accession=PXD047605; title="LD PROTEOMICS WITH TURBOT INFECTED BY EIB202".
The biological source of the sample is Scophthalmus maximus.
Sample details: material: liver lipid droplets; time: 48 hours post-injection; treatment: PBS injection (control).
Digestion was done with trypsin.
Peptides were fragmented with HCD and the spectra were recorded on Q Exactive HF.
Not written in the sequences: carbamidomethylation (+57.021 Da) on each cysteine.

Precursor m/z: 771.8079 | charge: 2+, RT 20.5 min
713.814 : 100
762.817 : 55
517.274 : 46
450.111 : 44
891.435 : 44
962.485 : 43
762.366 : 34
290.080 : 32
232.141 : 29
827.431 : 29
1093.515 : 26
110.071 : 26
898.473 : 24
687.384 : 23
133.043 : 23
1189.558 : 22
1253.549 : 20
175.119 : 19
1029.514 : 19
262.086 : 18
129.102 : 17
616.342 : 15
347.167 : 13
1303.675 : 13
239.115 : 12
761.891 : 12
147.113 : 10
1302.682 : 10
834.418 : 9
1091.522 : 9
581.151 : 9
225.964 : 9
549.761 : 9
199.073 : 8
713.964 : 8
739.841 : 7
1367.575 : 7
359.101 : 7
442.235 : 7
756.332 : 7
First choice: CECMAGM(ox)AVGLDGR (confidence 90%)
Modified residues: oxidation on M7
Molecular formula: C58H99N19O22S4
Theoretical neutral mass: 1541.6095 Da
Precursor mass error: -5.3 ppm
Intensity explained: 59%
Observed mass: 1541.601 Da
Fragment ions:
- 762.817: precursor-H2O++
- 517.274: y5
- 450.111: b3
- 891.435: y9
- 962.485: y10
- 290.080: b2
- 232.141: y2
- 1093.515: y11
- 898.473: y10-CH4SO
- 687.384: y7
- 133.043: a1
- 1253.549: y12
- 175.119: y1
- 1029.514: y11-CH4SO
- 262.086: a2
- 616.342: y6
- 347.167: y3
- 834.418: y8
- 581.151: b4